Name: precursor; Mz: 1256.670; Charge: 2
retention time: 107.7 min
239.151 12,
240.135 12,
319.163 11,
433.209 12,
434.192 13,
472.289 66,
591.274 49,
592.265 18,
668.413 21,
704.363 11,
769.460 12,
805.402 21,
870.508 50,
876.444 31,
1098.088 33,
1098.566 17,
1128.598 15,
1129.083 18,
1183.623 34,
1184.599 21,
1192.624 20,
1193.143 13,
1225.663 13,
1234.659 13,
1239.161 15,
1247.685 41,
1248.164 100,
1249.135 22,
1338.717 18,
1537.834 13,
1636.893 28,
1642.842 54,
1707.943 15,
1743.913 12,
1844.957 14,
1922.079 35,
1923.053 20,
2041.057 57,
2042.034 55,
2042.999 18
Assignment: KQSKPVTTPEEIAQVATISANGDK, 99%
Molecular formula: C107H182N30O39; Calculated mass: 2511.3180 Da; Explained intensity: 74%; Cleavages seen: 16 of 23; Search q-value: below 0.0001; Species: Mus musculus; Precursor neutral mass: 2511.325 Da; Residues whose order the peaks leave open: S3-K4, P5-V6, P9-E11, A13-Q14, S19-A20, G22-D23
Fragment matches:
1248.16 parent-NH3^2
472.29 b4
2041.06 y20
1642.84 y16
870.51 b8
591.27 y6
1247.69 parent-H2O^2
1922.08 b18
1183.62 b23^2
876.44 y9
1636.89 b15
805.40 y8
668.41 b6
1192.62 y23^2
1338.72 b12
1707.94 b16
1128.60 y22^2
1844.96 y18
1537.83 b14
1225.66 b11
1743.91 y17
769.46 b7
239.15 b2-H2O
240.14 b2-NH3
433.21 y4
704.36 y7
319.16 y3

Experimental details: Source species: Mus musculus. Sample conditions: material: primary hepatocytes; genotype: liver-specific Cluh knockout. The enzyme used for digestion was trypsin. Instrument: Q Exactive; fragmentation: HCD.